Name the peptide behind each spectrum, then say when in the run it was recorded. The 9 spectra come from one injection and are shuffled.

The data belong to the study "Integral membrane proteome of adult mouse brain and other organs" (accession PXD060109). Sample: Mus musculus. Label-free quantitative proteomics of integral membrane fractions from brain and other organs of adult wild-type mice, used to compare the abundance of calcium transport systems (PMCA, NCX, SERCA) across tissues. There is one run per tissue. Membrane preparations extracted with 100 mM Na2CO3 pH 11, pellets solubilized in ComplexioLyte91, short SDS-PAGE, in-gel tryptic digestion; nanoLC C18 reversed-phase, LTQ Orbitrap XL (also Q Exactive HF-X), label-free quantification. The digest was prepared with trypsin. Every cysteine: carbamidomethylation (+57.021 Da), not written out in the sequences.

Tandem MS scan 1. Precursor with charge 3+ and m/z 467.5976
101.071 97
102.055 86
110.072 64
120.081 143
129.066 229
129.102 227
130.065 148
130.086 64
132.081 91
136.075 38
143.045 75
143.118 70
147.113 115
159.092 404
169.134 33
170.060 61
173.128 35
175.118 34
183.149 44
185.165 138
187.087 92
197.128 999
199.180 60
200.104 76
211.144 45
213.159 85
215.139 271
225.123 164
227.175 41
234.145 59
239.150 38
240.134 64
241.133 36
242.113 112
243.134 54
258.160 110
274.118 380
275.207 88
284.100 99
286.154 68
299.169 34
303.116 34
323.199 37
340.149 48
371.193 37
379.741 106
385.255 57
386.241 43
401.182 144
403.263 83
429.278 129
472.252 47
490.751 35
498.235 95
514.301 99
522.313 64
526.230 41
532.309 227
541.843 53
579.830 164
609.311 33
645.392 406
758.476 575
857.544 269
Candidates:
#1 EIDWVLLEQKK - 99%
Fragment matches: 758.476 = y_6 | 645.392 = y_5 | 159.092 = W immonium | 215.139 = a_2 | 857.544 = y_7 | 129.102 = y_1-H2O | 532.309 = y_4 | 225.123 = b_2-H2O | 579.830 = y_9++ | 401.182 = int DWV | 185.165 = int VL-CO | 429.278 = y_7++ | 147.113 = y_1 | 258.160 = int WV-CO | 379.741 = y_6++ | 514.301 = y_4-H2O | 101.071 = Q immonium | 275.207 = y_2 | 102.055 = a_1 | 213.159 = int VL | 403.263 = y_3 | 286.154 = int WV | 130.086 = y_1-NH3 | 522.313 = y_8++ | 199.180 = int LL-CO | 385.255 = y_3-H2O | 243.134 = b_2 | 340.149 = b_3-H2O | 386.241 = y_3-NH3 | 526.230 = b_4-H2O | 227.175 = int LL | 323.199 = y_5++ | 371.193 = int LEQ
Elution time: 101.5 minutes

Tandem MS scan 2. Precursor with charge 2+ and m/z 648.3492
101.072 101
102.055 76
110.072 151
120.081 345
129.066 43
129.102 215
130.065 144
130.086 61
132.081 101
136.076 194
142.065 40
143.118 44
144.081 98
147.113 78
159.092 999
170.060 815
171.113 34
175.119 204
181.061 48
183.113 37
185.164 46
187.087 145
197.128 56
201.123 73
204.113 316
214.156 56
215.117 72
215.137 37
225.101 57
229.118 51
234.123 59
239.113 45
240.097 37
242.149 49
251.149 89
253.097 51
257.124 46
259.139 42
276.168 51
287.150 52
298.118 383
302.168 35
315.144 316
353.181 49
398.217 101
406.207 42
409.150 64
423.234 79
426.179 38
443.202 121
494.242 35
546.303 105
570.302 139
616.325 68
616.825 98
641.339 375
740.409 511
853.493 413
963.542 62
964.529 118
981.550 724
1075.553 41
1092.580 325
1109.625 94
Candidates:
#1 WQQIVAFFTR - 99%
Fragment matches: 159.092 = W immonium | 981.550 = y_8 | 740.409 = y_6 | 853.493 = y_7 | 298.118 = b_2-NH3 | 641.339 = y_5 | 120.081 = F immonium | 1092.580 = y_9-NH3 | 315.144 = b_2 | 175.119 = y_1 | 570.302 = y_4 | 443.202 = b_3 | 964.529 = y_8-NH3 | 546.303 = y_9-H2O++ | 101.072 = Q immonium | 423.234 = y_3 | 963.542 = y_8-H2O | 214.156 = int QI-CO | 287.150 = a_2 | 276.168 = y_2 | 242.149 = int QI | 257.124 = int QQ | 143.118 = int VA-CO | 259.139 = y_2-NH3 | 406.207 = y_3-NH3 | 426.179 = b_3-NH3 | 171.113 = int VA
Elution time: 126.8 minutes

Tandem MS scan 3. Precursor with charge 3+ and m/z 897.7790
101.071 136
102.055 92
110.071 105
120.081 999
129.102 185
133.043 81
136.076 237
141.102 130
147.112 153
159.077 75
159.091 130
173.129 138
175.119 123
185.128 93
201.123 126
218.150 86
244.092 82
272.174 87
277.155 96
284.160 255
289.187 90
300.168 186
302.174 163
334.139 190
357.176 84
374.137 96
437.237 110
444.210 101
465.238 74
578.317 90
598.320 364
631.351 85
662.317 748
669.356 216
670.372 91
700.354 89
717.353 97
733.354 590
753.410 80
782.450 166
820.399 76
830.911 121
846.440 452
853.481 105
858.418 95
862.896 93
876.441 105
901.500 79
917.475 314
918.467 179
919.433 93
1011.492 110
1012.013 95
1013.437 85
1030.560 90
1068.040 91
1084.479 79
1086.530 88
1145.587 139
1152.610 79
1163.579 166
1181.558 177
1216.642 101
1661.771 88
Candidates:
#1 TSLYLASSASAEFFADIALAPM(ox)EAAK - 99%
Fragment matches: 120.081 = F immonium | 662.317 = y_6 | 733.354 = y_7 | 846.440 = y_8 | 598.320 = y_6-CH4SO | 917.475 = y_9 | 284.160 = b_3-H2O | 136.076 = Y immonium | 669.356 = y_7-CH4SO | 334.139 = int FAD | 129.102 = y_1-H2O | 1181.558 = b_12 | 302.174 = b_3 | 147.112 = y_1 | 1145.587 = y_11 | 201.123 = y_2-NH3 | 437.237 = a_4 | 876.441 = b_9-H2O | 853.481 = y_9-CH4SO | 277.155 = int LY | 374.137 = int PM(ox)E | 185.128 = int LA | 102.055 = E immonium | 289.187 = y_3 | 1030.560 = y_10 | 578.317 = b_5 | 1661.771 = b_16 | 218.150 = y_2 | 631.351 = b_6-H2O | 820.399 = y_15++ | 159.077 = int AS | 465.238 = b_4
Elution time: 146.1 minutes

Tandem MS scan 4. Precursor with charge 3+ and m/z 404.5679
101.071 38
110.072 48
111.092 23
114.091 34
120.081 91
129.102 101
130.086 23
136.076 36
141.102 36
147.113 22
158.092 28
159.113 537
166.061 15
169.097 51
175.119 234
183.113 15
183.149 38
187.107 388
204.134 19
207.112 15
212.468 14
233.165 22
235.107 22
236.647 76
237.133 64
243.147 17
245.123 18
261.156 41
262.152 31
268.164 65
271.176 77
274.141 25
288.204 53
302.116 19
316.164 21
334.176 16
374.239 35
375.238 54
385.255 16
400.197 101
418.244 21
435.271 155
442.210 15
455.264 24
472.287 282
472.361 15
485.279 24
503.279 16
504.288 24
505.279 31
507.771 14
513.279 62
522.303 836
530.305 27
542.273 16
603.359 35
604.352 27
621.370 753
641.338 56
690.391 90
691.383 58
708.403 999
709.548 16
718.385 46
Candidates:
#1 VHYLQVPLSR - 99%
Fragment matches: 472.287 = y_4 | 175.119 = y_1 | 400.197 = b_3 | 236.647 = y_4++ | 237.133 = b_2 | 513.279 = b_4 | 641.338 = b_5 | 375.238 = y_3 | 110.072 = H immonium | 101.071 = Q immonium | 136.076 = Y immonium | 262.152 = y_2 | 158.092 = y_1-NH3 | 455.264 = y_4-NH3 | 245.123 = y_2-NH3
Elution time: 73.8 minutes

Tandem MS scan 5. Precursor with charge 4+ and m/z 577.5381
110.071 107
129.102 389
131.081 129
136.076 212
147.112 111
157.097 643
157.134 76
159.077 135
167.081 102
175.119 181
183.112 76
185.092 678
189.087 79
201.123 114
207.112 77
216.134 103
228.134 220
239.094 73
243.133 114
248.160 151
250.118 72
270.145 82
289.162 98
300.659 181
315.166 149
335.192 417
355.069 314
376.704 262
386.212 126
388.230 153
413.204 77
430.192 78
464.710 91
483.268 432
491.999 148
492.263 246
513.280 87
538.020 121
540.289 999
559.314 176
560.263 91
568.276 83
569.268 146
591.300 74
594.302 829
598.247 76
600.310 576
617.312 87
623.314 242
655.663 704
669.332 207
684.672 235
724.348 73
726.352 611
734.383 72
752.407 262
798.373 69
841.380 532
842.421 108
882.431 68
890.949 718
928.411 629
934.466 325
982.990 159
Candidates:
#1 ASPSPSPSEARQEPASKPDVNR - 99%
Fragment matches: 594.302 = y_16+++ | 890.949 = y_16++ | 655.663 = y_18+++ | 600.310 = y_5 | 934.466 = y_17++ | 492.263 = y_9++ | 623.314 = y_17+++ | 684.672 = y_19+++ | 228.134 = a_3 | 175.119 = y_1 | 300.659 = y_5++ | 982.990 = y_18++ | 388.230 = y_3 | 159.077 = b_2 | 131.081 = a_2 | 538.020 = y_20++++ | 842.421 = y_15++ | 289.162 = y_2 | 734.383 = y_13++ | 882.431 = y_16-NH3++
Further peaks fit a co-eluting peptide: GGLSDGEGPPGGR, charge 2, m/z 578.27; its peaks: 315.166 = b_4 | 386.212 = y_4 | 430.192 = b_5 | 483.268 = y_5 | 540.289 = y_6 | 669.332 = y_7 | 726.352 = y_8 | 841.380 = y_9 | 928.411 = y_10
Elution time: 38.8 minutes

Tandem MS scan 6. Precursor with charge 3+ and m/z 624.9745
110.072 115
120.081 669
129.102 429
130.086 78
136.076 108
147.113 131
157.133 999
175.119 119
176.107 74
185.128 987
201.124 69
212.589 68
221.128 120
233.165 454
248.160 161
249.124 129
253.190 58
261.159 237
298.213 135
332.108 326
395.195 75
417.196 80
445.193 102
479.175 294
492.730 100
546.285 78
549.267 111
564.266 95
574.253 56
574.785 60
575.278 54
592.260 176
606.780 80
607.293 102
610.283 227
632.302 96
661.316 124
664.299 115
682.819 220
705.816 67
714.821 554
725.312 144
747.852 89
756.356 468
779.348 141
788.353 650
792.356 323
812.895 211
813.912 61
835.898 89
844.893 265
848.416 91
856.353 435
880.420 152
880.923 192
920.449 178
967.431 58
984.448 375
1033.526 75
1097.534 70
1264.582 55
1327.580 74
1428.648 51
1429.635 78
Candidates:
#1 LAIFTDDIKMDSQM(ox)TK - 99%
Fragment matches: 157.133 = a_2 | 185.128 = b_2 | 120.081 = F immonium | 788.353 = y_13++ | 714.821 = y_12++ | 756.356 = y_13-CH4SO++ | 233.165 = int IF-CO | 856.353 = y_7 | 129.102 = y_1-H2O | 984.448 = y_8 | 332.108 = int TDD | 792.356 = y_7-CH4SO | 479.175 = int FTDD | 844.893 = y_14++ | 261.159 = int IF | 610.283 = y_5 | 682.819 = y_12-CH4SO++ | 812.895 = y_14-CH4SO++ | 880.923 = y_15++ isotope | 920.449 = y_8-CH4SO | 248.160 = y_2 | 880.420 = y_15++ | 725.312 = y_6 | 779.348 = y_13-H2O++ | 298.213 = b_3 | 147.113 = y_1 | 249.124 = int FT | 661.316 = y_6-CH4SO | 221.128 = int FT-CO | 664.299 = y_11++ | 549.267 = y_9++ | 445.193 = int TDDI | 492.730 = y_8++ | 632.302 = y_11-CH4SO++ | 848.416 = y_15-CH4SO++ | 835.898 = y_14-H2O++ | 606.780 = y_10++ | 130.086 = y_1-NH3 | 546.285 = y_5-CH4SO | 395.195 = y_3 | 1327.580 = y_11 | 1097.534 = y_9 | 705.816 = y_12-H2O++ | 574.785 = y_10-CH4SO++ | 967.431 = y_8-NH3 | 1428.648 = y_12
Elution time: 95.8 minutes

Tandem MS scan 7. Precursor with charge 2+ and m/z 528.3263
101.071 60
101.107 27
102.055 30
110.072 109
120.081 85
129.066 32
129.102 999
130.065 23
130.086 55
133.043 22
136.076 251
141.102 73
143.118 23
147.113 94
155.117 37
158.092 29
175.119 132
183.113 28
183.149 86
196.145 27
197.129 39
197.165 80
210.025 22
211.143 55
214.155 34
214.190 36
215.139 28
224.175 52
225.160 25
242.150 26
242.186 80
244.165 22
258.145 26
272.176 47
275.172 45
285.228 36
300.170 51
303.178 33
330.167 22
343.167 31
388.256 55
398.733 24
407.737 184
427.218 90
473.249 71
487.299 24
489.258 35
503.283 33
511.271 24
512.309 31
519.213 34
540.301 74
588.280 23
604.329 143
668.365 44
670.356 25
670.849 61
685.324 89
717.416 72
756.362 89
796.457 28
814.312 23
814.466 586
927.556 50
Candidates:
#1 KLPLTDLQK - 99%
Fragment matches: 129.102 = y_1-H2O | 814.466 = y_7 | 407.737 = y_7++ | 604.329 = y_5 | 147.113 = y_1 | 427.218 = int PLTD | 242.186 = b_2 | 540.301 = int PLTDL | 717.416 = y_6 | 101.071 = Q immonium | 130.086 = y_1-NH3 | 388.256 = y_3 | 224.175 = b_2-H2O | 927.556 = y_8 | 275.172 = y_2 | 668.365 = int PLTDLQ | 214.190 = a_2 | 503.283 = y_4 | 796.457 = y_7-H2O | 101.107 = a_1 | 258.145 = y_2-NH3 | 225.160 = b_2-NH3 | 398.733 = y_7-H2O++ | 330.167 = int LTD
Elution time: 61.7 minutes

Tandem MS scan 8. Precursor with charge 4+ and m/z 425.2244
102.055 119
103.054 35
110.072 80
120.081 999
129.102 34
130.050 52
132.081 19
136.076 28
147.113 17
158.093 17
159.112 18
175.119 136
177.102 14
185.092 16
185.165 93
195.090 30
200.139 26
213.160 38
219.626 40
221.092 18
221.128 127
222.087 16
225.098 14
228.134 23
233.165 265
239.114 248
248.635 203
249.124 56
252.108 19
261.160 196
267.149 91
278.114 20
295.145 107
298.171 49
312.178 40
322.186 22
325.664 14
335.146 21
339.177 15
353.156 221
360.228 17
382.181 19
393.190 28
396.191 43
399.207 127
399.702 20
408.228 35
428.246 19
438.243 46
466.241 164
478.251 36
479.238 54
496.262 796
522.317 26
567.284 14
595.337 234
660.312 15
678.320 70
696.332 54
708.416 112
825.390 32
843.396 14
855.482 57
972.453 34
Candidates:
#1 THNIETFFIVPSHR - 99%
Fragment matches: 120.081 = F immonium | 496.262 = y_4 | 233.165 = int FI-CO | 239.114 = b_2 | 595.337 = y_5 | 353.156 = b_3 | 248.635 = y_4++ | 261.160 = int FI | 466.241 = b_4 | 175.119 = y_1 | 221.128 = int TF-CO | 399.207 = y_3 | 102.055 = E immonium | 708.416 = y_6 | 295.145 = int FF | 185.165 = int IV-CO | 267.149 = int FF-CO | 110.072 = H immonium | 678.320 = b_6-H2O | 855.482 = y_7 | 249.124 = int TF | 696.332 = b_6 | 479.238 = y_4-NH3 | 298.171 = y_5++ | 438.243 = a_4 | 396.191 = int TFF | 312.178 = y_2 | 213.160 = int IV | 478.251 = y_4-H2O | 408.228 = int FFI | 972.453 = b_8-H2O | 825.390 = b_7-H2O | 200.139 = int NI-CO | 228.134 = int NI | 335.146 = b_3-H2O | 428.246 = y_7++ | 252.108 = int HN | 382.181 = y_3-NH3 | 158.093 = y_1-NH3 | 360.228 = int FIV | 185.092 = int PS | 843.396 = b_7 | 225.098 = int SH
Elution time: 92.3 minutes

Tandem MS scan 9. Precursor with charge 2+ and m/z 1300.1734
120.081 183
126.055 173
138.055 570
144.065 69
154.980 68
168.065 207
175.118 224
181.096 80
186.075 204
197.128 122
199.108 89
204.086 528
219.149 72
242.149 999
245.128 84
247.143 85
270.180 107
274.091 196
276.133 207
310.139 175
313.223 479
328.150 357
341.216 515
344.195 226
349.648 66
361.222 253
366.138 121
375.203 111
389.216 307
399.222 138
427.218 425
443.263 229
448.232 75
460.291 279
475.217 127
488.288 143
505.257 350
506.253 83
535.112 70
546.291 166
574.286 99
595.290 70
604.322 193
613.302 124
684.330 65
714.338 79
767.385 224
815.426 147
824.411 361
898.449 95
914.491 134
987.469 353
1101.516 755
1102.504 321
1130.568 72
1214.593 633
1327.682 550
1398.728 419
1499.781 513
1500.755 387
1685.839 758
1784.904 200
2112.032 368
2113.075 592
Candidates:
#1 AGLVFPTEVWTALLNYGYVGCIR - 99%
Fragment matches: 242.149 = b_3 | 1685.839 = y_14 | 1101.516 = y_9 | 1214.593 = y_10 | 1327.682 = y_11 | 341.216 = b_4 | 1499.781 = y_13 | 313.223 = a_4 | 427.218 = int PTEV | 1398.728 = y_12 | 2112.032 = y_18 | 824.411 = y_7 | 328.150 = int PTE | 987.469 = y_8 | 505.257 = y_4 | 460.291 = a_5 | 344.195 = int VFP | 175.118 = y_1 | 767.385 = y_6 | 1784.904 = y_15 | 604.322 = y_5 | 120.081 = F immonium | 310.139 = int PTE-H2O | 815.426 = b_8 | 488.288 = b_5 | 914.491 = b_9 | 475.217 = int FPTE | 270.180 = int GLV | 199.108 = int PT | 247.143 = int VF | 245.128 = int FP | 181.096 = int PT-H2O | 448.232 = y_3 | 219.149 = int VF-CO
Elution time: 146.2 minutes